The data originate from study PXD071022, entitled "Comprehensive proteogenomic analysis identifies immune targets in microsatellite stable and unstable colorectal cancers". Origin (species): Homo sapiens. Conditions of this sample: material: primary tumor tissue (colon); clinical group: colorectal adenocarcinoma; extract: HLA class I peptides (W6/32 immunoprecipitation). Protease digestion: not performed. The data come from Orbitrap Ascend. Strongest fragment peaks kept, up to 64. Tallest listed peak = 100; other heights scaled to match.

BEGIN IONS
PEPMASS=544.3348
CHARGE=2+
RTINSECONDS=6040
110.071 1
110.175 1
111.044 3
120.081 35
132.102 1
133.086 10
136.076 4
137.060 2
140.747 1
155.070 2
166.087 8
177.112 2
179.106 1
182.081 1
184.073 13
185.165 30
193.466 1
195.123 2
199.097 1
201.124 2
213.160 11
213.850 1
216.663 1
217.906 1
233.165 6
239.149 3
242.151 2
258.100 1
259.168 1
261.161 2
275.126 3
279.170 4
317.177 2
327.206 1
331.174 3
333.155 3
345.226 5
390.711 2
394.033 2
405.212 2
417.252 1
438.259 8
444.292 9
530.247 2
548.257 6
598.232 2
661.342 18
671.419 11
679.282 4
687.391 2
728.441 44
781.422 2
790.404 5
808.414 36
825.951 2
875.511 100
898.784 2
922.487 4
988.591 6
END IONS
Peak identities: immonium F = 120.081; y1+ = 132.102; a2+ = 185.165; b2+ = 213.160; internal-LF-CO = 233.165; internal-LF = 261.161; internal-FGQ = 333.155; y3+ = 345.226; b4+ = 417.252; y8++ = 438.259; y4+ = 444.292; y6+ = 671.419; y7+ = 728.441; y8+ = 875.511; y9+ = 988.591
ID: VLFGQVVRGL, 99%
Modified residues: none; Calculated monoisotopic mass: 1086.6550 Da; Mass error: +0.1 ppm; Share of listed intensity explained: 62%; Bond coverage: 7 of 9; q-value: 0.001; Order taken from the database: Q5-V6, R8-G9